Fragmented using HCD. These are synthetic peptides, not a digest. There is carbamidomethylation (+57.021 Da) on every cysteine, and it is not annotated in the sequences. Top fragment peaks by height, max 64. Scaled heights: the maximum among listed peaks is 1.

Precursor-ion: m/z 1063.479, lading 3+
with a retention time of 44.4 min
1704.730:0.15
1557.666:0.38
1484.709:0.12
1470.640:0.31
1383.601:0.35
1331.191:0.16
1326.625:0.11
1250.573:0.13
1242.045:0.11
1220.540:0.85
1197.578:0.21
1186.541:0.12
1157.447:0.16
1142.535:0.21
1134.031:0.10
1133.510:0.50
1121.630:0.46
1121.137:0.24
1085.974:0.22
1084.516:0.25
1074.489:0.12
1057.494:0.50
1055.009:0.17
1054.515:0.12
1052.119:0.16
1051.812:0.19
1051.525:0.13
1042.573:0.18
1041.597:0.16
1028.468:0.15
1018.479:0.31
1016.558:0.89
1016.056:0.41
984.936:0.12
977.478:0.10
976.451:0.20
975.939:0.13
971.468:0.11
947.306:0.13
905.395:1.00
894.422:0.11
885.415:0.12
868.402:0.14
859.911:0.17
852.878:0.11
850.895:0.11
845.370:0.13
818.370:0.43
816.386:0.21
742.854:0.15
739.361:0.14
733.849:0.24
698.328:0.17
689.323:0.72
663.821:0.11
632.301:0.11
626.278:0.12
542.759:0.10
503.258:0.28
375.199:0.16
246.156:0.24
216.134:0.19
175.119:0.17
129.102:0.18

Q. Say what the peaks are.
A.
mz,ion
175.119,y1
216.134,internal SK
246.156,y2
375.199,y3
503.258,y4
542.759,b11(2+)
632.301,y5
663.821,b13(2+)
689.323,y6
698.328,b14-H2O(2+)
733.849,b15-H2O(2+)
742.854,b15(2+)
816.386,b16(2+)
818.370,y7
845.370,b8
850.895,b17-H2O(2+)
852.878,y15(2+)
859.911,b17(2+)
894.422,b18-H2O(2+)
905.395,y8
975.939,b19-H2O(2+)
976.451,b19-NH3(2+)
984.936,b19(2+)
1018.479,y9
1028.468,b20(2+)
1057.494,prec-H2O(3+)
1084.516,b11
1085.974,b21(2+)
1133.510,y10
1134.031,b22-NH3(2+)
1142.535,b22(2+)
1197.578,b12
1220.540,y11
1242.045,b24-NH3(2+)
1250.573,b24(2+)
1326.625,b13
1383.601,y12
1470.640,y13
1484.709,b15
1557.666,y14
1704.730,y15

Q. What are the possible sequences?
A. GWSKPSDSPAALESAFSSYSDLSEGEQEAR
Conf.: very strong

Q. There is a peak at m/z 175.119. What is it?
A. It is y1 at m/z 175.119: the last residue (R), charge 1+.

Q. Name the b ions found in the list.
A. b8, b11, b12, b13, b15, b16, b17, b19, b20, b21, b22 and b24.

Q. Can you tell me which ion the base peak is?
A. m/z 905.395 is labelled y8, which refers to the last 8 residues (SEGEQEAR), charge 1+.

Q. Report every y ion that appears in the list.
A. y1, y2, y3, y4, y5, y6, y7, y8, y9, y10, y11, y12, y13, y14 and y15.